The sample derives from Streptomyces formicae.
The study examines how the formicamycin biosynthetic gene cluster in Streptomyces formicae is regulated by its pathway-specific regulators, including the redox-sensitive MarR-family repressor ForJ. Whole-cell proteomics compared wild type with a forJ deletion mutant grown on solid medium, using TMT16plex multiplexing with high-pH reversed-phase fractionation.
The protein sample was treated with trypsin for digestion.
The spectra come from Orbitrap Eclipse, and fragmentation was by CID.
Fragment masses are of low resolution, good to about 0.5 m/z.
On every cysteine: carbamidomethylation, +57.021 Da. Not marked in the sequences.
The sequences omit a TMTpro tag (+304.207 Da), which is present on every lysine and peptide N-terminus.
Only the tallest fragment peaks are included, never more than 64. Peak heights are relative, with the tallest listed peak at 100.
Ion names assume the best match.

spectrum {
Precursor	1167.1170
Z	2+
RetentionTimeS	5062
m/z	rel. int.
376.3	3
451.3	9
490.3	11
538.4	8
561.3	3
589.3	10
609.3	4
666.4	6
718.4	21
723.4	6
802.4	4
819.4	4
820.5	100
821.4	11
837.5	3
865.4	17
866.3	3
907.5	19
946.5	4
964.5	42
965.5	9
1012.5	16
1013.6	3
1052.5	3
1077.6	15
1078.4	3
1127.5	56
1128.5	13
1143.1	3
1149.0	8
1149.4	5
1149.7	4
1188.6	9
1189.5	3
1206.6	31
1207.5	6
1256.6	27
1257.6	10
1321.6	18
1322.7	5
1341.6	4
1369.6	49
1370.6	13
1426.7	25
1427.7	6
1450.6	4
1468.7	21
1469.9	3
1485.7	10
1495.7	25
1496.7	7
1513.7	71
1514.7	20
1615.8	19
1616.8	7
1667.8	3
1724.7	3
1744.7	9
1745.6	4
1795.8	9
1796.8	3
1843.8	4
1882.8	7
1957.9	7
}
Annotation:
ion	m/z
y1 +K	451.3
y2 +S	538.4
y3 +A	609.3
y4 +G	666.4
y5 +G	723.4
y6 +P	820.5
y7 +S	907.5
y8 +G	964.5
y9 +L	1077.6
y10 +E	1206.6
y11 +D	1321.6
y12 +F	1468.7
y13 +F	1615.8
y14 +E	1744.7
y15 +V	1843.8
y16 +N	1957.9
b1 +A	376.3
b2 +N	490.3
b3 +V	589.3
b4 +E	718.4
b5 +F	865.4
b6 +F	1012.5
b7 +D	1127.5
b8 +E	1256.6
b9 +L	1369.6
b10 +G	1426.7
b11 +S	1513.7
b13 +PG	1667.8
b14 +G	1724.7
b15 +A	1795.8
b16 +S	1882.8
y6-18	802.4
y8-18	946.5
y10-18	1188.6
b11-18	1495.7
a3	561.3
a5	837.5
a9	1341.6
a11	1485.7
y6 iso1	821.4
b5 iso1	866.3
y8 iso1	965.5
b6 iso1	1013.6
y9 iso1	1078.4
b7 iso1	1128.5
y10-18 iso1	1189.5
y10 iso1	1207.5
b8 iso1	1257.6
y11 iso1	1322.7
b9 iso1	1370.6
b10 iso1	1427.7
y12 iso1	1469.9
b11 iso1	1514.7
y13 iso1	1616.8
y14 iso1	1745.6
b15 iso1	1796.8
Possible peptides:
1. ANVEFFDELGSPGGASK, secure, 99%
Modifications: only the fixed ones; Elemental formula: C92[13C]14H163N21[15N]4O33; Monoisotopic mass: 2332.2196 Da; Precursor mass error: -0.1 ppm; Share of listed intensity explained: 96%; Backbone bonds with an ion: 16 of 16; Precursor neutral mass: 2332.219 Da